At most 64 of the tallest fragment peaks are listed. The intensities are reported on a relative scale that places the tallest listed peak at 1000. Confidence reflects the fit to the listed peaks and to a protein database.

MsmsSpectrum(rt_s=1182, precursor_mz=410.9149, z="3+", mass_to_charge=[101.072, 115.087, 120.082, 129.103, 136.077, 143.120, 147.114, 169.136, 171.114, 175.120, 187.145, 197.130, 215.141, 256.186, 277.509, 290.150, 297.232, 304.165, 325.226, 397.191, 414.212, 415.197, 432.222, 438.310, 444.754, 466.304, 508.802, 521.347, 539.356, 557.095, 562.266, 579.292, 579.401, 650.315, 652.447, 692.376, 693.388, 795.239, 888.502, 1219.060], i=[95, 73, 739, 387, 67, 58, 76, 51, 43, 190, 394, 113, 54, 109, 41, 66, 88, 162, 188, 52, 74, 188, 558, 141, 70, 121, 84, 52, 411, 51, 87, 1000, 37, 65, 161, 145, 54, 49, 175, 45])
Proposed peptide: TIKPVIFQER, probability 99%
Mods: none; Precursor error: +7.8 ppm; Matched intensity: 78%; Bonds covered: 7 of 9; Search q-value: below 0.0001; Precursor neutral mass: 1229.723 Da; Stretches of unproven order: T1-I2, P4-V5
Matched peaks:
ion	m/z
imm Q	101.07
imm F	120.08
y1	175.12
a2	187.15
b2-H2O	197.13
b2	215.14
y4++	290.15
y2	304.17
b3-H2O	325.23
y3-H2O	414.21
y3-NH3	415.20
y3	432.22
internal IKPV	438.31
y7++	444.75
y8++	508.80
b5-H2O	521.35
b5	539.36
y4-NH3	562.27
y4	579.29
b6	652.45
y5	692.38
y7	888.50

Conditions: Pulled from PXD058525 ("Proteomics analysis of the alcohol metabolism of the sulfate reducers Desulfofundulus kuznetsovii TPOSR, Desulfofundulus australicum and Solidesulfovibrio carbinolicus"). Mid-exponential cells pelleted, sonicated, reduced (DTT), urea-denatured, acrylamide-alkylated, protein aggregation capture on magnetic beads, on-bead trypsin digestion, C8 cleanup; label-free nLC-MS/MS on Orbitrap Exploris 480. Sample conditions: material: cells; genotype: wild type; treatment: electron donor: ethanol; dose: 20 mM; medium: sulfate basal medium with cobalt and vitamin B12; time: mid-exponential phase. The protease used was trypsin. How were the spectra acquired? On Orbitrap Exploris 480, using HCD.